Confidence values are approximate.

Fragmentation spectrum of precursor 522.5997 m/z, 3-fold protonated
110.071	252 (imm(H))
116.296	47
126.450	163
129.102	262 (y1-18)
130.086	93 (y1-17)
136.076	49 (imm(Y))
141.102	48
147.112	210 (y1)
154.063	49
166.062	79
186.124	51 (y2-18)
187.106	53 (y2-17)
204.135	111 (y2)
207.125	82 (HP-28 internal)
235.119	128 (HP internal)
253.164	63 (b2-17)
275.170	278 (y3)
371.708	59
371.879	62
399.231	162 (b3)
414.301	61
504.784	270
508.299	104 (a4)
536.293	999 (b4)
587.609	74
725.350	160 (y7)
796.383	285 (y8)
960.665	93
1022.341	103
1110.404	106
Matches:
1. RIEHPHAAYTDAGK | 0.99
PTMs: none; Molecular formula: C68H104N22O21; Monoisotopic mass: 1564.7746 Da; Precursor error: +1.7 ppm; Matched intensity: 73%; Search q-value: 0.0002; Protein match: Coiled-coil domain-containing protein 16 (SMACR_06970, A0A8S8ZLI8); Location: 16-29; Precursor neutral mass: 1564.777 Da; Order not shown by the fragments: R1-E3, P5-H6, A8-D11

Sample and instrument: The sample originates from Sordaria macrospora. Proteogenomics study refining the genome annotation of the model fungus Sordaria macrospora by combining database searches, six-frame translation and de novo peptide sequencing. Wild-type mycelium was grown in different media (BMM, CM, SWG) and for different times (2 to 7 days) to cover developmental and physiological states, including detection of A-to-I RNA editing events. Recorded for this sample: strain: R19027 (wild type); genotype: wild type; genome: PRJNA391581; material: mycelium; time: 7 days; medium: BMM liquid medium; method: trypsin digestion, pH 8. The peptides come from proteins digested with trypsin.